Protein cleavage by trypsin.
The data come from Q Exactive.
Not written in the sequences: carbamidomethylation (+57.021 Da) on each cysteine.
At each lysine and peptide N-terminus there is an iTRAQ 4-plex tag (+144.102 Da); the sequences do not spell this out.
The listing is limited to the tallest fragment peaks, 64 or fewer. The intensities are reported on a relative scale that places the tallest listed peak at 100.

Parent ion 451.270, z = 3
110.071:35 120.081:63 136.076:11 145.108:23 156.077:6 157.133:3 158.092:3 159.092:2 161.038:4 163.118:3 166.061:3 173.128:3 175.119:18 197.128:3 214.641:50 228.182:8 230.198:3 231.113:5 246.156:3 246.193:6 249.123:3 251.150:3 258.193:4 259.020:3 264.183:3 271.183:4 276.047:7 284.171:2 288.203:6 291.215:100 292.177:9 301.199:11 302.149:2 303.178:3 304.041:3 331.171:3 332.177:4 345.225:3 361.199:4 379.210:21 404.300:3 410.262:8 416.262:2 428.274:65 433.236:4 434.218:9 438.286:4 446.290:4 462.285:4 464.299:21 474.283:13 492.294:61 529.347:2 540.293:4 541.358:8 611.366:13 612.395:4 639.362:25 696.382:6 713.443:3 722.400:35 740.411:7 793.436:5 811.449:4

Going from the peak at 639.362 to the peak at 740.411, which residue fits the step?
gap=101.049; residue=threonine (T); residue mass=101.048

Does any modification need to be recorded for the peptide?
Modifications to report: none.

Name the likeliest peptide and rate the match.
* FSLFTAIHK | 0.99

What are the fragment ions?
291.215 = y1; 428.274 = y2; 120.081 = Imm-F; 492.294 = b3; 214.641 = y2++; 722.400 = b5-H2O; 110.071 = Imm-H; 639.362 = b4; 145.108 = whole tag; 464.299 = a3; 379.210 = b2; 474.283 = b3-H2O; 611.366 = a4; 292.177 = b1; 541.358 = y3; 410.262 = y2-H2O; 740.411 = b5; 793.436 = b6-H2O; 231.113 = internal-FT-H2O; 612.395 = y4; 811.449 = b6; 271.183 = y3++; 361.199 = b2-H2O; 251.150 = internal-IH; 713.443 = y5; 264.183 = a1; 249.123 = internal-FT